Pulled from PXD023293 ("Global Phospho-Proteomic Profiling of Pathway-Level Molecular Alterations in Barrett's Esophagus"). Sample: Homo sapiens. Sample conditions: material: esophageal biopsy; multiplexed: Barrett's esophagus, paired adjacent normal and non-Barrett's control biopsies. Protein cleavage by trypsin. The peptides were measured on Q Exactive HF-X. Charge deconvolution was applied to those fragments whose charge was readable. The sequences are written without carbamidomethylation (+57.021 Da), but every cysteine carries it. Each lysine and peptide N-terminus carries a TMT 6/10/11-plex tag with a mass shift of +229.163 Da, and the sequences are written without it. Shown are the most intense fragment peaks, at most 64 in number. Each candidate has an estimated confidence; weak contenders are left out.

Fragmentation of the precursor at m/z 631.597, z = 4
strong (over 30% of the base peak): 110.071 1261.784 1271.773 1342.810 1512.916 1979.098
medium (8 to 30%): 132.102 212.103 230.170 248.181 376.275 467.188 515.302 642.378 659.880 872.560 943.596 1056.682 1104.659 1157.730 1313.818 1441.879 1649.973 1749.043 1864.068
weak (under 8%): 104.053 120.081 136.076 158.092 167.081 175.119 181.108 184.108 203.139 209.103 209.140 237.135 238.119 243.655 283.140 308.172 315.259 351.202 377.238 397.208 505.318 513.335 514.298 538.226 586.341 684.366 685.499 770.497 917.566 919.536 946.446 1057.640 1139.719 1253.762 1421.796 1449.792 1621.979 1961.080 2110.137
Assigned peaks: 104.053 [immonium M]; 110.071 [immonium H]; 132.102 [y1]; 181.108 [internal AH-CO]; 184.108 [internal PN-CO]; 203.139 [y2]; 209.103 [internal AH]; 209.140 [internal HV-CO]; 212.103 [internal PN]; 230.170 [intact tag]; 237.135 [internal HV]; 283.140 [internal PNA]; 308.172 [internal VAH]; 397.208 [y4-NH3]; 467.188 [internal HVDD]; 872.560 [b4]; 943.596 [b5]; 1056.682 [b6]; 1139.719 [b7-H2O]; 1157.730 [b7]; 1253.762 [b8-H2O]; 1271.773 [b8]; 1342.810 [b9]; 1441.879 [b10]; 1512.916 [b11]; 1621.979 [a12]; 1649.973 [b12]; 1749.043 [b13]; 1864.068 [b14]; 1961.080 [b15-H2O]; 1979.098 [b15]; 2110.137 [b16]
Sequence: KVADALTNAVAHVDDMPNAL, 99%
Modified residues: only the fixed ones
Chemical formula: C104[13C]8H185N27[15N]2O34S
Share of listed intensity explained: 65%
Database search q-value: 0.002
Source protein: Hemoglobin subunit alpha (HBA1, P69905)
Position in protein: 62-81
Species: Homo sapiens
Precursor neutral mass: 2522.359 Da
Order taken from the database: K1-D4, P17-N18